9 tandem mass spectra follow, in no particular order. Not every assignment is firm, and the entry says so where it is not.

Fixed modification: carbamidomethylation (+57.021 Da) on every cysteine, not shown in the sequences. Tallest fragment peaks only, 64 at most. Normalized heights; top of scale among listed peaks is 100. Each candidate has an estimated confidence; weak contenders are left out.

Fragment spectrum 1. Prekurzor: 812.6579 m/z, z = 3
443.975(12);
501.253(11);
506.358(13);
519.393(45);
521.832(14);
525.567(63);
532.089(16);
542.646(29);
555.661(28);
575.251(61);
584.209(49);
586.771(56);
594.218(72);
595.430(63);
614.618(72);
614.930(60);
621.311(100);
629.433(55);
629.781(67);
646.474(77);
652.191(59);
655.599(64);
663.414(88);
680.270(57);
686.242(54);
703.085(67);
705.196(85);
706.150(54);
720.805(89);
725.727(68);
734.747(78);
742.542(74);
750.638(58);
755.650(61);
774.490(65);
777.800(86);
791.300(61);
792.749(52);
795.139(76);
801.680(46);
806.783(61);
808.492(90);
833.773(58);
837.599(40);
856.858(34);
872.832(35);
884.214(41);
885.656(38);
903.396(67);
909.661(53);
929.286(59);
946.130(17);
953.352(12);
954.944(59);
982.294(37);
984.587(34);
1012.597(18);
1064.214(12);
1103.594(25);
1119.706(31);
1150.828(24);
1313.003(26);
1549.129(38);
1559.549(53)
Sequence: unassigned

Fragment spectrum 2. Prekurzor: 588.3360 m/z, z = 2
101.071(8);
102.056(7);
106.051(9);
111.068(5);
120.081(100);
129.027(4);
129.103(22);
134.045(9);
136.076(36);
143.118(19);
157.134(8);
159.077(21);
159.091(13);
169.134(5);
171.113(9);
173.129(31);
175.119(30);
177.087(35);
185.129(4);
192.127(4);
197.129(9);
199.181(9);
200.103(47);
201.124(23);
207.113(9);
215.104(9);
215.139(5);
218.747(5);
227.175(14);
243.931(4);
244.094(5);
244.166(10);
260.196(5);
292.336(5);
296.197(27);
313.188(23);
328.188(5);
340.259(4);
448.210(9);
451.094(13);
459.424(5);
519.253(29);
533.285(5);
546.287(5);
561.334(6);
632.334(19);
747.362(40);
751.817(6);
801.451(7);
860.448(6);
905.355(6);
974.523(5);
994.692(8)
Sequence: AQLLLFDVVAS (70%)
Ion assignments: 101.071 Imm-Q, 106.051 y1, 120.081 Imm-F, 159.077 y2-H2O, 177.087 y2, 200.103 b2, 313.188 b3, 340.259 internal-LLL, 801.451 b7

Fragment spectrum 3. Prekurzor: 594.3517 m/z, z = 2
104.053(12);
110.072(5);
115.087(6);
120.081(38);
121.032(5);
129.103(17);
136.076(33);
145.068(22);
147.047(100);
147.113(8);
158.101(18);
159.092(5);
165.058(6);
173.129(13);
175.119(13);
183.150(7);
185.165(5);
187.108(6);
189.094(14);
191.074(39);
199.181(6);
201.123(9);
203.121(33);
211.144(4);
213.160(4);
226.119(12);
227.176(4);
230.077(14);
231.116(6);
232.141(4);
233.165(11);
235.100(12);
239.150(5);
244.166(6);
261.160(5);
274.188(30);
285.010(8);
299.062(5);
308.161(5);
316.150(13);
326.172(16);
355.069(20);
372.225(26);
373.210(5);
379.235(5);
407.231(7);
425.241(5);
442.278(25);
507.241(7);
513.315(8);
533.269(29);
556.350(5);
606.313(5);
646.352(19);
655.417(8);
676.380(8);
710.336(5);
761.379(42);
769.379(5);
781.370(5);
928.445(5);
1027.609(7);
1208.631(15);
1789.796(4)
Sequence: unknown

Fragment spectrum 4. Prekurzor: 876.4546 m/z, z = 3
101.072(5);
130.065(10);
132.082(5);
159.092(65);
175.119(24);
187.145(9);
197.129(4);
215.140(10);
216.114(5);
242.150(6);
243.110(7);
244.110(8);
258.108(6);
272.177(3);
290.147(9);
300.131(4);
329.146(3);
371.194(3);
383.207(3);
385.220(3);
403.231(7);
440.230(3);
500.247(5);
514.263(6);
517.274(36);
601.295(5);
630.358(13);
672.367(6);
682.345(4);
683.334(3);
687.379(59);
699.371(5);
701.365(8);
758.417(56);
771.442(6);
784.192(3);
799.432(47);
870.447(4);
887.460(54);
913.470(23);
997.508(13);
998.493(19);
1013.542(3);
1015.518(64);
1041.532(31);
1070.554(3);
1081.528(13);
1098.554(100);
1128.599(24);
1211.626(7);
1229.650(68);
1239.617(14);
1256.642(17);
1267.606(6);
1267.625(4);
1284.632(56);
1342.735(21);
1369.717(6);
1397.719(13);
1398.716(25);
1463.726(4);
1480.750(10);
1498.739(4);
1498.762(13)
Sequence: no confident match

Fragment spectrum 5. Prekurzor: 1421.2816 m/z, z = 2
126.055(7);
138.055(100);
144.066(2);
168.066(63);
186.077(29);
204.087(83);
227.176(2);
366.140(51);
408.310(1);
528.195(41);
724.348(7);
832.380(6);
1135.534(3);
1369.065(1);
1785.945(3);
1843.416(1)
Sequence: no peptide assigned

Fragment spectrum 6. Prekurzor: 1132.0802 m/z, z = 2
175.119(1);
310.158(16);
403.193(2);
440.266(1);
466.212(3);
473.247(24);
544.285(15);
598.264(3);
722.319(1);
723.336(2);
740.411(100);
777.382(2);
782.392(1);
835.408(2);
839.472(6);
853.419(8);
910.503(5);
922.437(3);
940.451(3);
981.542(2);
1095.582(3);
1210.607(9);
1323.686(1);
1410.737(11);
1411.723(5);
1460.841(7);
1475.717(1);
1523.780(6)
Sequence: unknown

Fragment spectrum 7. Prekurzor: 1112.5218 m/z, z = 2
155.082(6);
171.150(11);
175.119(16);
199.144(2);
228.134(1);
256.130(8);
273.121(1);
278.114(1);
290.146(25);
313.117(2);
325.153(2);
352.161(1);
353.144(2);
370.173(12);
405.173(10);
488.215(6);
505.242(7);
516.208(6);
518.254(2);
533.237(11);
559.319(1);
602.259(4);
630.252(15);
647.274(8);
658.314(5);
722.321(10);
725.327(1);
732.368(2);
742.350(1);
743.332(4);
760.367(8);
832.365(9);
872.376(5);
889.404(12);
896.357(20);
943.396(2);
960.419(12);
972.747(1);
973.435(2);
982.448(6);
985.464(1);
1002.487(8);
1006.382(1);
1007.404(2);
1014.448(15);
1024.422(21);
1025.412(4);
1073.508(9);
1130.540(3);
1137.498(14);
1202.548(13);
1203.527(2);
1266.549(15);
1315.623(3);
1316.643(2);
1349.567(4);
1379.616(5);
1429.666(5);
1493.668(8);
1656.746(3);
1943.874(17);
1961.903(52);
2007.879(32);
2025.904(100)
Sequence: unknown

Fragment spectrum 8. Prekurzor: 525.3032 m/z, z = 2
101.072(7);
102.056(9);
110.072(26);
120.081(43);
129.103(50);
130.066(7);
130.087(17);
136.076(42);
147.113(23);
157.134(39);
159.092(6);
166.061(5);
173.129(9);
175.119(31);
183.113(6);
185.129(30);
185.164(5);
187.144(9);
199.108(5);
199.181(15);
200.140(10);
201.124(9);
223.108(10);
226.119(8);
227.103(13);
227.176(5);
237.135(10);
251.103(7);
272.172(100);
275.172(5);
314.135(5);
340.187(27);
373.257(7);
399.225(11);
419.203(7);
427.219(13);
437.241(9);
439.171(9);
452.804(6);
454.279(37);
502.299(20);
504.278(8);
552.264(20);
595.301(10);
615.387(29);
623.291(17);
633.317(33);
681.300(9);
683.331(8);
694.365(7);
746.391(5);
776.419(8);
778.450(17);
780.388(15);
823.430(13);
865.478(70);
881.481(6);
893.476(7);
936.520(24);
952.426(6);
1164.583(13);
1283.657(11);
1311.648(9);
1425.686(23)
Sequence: LLPELPDPR (45%); else IIVYGNKDK (15%)
Ion assignments (first sequence): 102.056 Imm-E, 175.119 y1, 199.181 a2, 227.176 b2, 272.172 y2, 823.430 y7, 936.520 y8

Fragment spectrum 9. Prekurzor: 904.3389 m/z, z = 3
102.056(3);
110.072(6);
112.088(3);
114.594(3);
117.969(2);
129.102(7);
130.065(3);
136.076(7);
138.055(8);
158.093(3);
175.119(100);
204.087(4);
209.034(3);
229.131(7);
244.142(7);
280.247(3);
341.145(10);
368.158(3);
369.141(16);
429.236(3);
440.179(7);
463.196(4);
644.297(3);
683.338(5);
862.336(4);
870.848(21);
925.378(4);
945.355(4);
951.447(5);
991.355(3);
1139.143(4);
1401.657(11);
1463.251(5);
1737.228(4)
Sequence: no confident match

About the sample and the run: Organism: Trypanosoma brucei. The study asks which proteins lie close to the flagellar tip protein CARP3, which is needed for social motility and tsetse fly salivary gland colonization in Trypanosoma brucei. The proteins had been digested by trypsin. The experiment used Q Exactive as its mass spectrometer. Fragment m/z values are singly charged equivalents where a charge could be assigned, and as recorded otherwise.